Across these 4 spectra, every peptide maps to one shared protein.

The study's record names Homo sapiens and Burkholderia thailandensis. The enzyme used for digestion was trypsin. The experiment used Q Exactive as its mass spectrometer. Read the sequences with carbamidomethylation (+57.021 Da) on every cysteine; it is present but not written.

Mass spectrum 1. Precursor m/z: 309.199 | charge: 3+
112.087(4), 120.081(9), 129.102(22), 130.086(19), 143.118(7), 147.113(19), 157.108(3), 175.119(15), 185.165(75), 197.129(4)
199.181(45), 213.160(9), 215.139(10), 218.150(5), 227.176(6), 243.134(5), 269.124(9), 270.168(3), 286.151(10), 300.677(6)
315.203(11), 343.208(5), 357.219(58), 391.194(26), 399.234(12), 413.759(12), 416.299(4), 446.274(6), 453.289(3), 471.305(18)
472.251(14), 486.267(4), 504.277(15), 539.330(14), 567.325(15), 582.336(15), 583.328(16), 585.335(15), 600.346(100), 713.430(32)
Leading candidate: VIIERPAK, 0.99
Matched peaks: y5 at 600.346, a2 at 185.165, y6²⁺ at 357.219, int II-CO at 199.181, y6 at 713.430, y1-H2O at 129.102, y1-NH3 at 130.086, y1 at 147.113, y4 at 471.305, y5-H2O at 582.336, y7²⁺ at 413.759, int IER at 399.234, y3 at 315.203, int ER at 286.151, int IE-CO at 215.139, b2 at 213.160, y5²⁺ at 300.677, int II at 227.176, y2 at 218.150, int IE at 243.134, imm R-NH3 at 112.087

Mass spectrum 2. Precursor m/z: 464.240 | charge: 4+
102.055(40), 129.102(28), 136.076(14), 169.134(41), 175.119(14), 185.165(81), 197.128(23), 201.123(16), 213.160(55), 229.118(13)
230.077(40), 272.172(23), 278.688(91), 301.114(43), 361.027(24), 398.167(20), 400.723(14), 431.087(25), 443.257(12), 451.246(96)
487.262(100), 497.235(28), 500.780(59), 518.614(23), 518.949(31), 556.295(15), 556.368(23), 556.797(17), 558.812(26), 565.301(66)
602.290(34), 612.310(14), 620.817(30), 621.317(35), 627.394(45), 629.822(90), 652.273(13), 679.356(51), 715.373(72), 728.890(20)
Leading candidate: NDAPVVEEVTEDKRPR, 0.99
Matched peaks: y7²⁺ at 451.246, y4²⁺ at 278.688, y10²⁺ at 629.822, y9²⁺ at 565.301, y8²⁺ at 500.780, y11²⁺ at 679.356, b3 at 301.114, int PV-CO at 169.134, imm E at 102.055, b2 at 230.077, y10-H2O²⁺ M+1 at 621.317, y13³⁺ M+1 at 518.949, y10-H2O²⁺ at 620.817, b5 at 497.235, y2 at 272.172, int PV at 197.128, y4 at 556.368, y13³⁺ at 518.614, y12²⁺ at 728.890, b4 at 398.167, y9-H2O²⁺ M+1 at 556.797, int VT at 201.123, y9-H2O²⁺ at 556.295, y1 at 175.119, y6²⁺ at 400.723, int VE at 229.118

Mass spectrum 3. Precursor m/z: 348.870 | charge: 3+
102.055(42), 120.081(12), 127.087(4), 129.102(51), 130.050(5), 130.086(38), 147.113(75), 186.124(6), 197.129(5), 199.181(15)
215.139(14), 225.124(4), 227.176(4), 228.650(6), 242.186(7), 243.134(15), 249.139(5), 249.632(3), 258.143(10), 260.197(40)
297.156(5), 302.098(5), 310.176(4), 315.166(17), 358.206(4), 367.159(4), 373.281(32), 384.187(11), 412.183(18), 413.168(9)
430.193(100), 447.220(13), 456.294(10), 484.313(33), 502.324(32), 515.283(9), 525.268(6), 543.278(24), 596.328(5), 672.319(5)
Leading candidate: KGEDIELLK, 0.99
Matched peaks: b4 at 430.193, y1 at 147.113, y1-H2O at 129.102, imm E at 102.055, y2 at 260.197, y1-NH3 at 130.086, y4-H2O at 484.313, y4 at 502.324, y3 at 373.281, b5 at 543.278, b4-H2O at 412.183, b3 at 315.166, int IE at 243.134, int LL-CO at 199.181, int IE-CO at 215.139, a5 at 515.283, b4-NH3 at 413.168, y2-H2O at 242.186, b5-H2O at 525.268, b2 at 186.124, b3-H2O at 297.156, b6 at 672.319, int GED at 302.098, int LL at 227.176, int IE-H2O at 225.124

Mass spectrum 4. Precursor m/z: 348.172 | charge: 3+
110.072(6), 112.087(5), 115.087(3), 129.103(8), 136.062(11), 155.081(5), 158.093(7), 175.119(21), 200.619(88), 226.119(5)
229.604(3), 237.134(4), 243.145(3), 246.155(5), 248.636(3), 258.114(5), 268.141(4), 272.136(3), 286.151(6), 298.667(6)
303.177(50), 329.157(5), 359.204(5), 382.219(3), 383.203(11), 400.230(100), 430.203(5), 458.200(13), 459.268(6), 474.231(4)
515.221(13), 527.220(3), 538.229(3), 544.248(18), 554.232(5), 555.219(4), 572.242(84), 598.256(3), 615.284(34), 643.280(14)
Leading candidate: RDGEGGAPGAR, 0.99
Matched peaks: y4 at 400.230, y4²⁺ at 200.619, b6 at 572.242, y3 at 303.177, a7 at 615.284, y1 at 175.119, a6 at 544.248, b7 at 643.280, b4 at 458.200, b5 at 515.221, y4-NH3 at 383.203, y1-NH3 at 158.093, y3-NH3 at 286.151, b5²⁺ at 258.114, int GAP at 226.119, int PG at 155.081, b6-H2O at 554.232, y2 at 246.155, imm R-NH3 at 112.087, b3 at 329.157, a4 at 430.203, b6-NH3 at 555.219, b2 at 272.136, b4²⁺ at 229.604, y4-H2O at 382.219

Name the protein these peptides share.
Small ribosomal subunit protein uS3 (rpsC, Q2SU33, Burkholderia thailandensis).

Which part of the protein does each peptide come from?
VIIERPAK (55-62), KGEDIELLK (80-88), NDAPVVEEVTEDKRPR (211-226), RDGEGGAPGAR (238-248).

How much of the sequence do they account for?
The protein has 266 residues and they cover 44 of them (17%).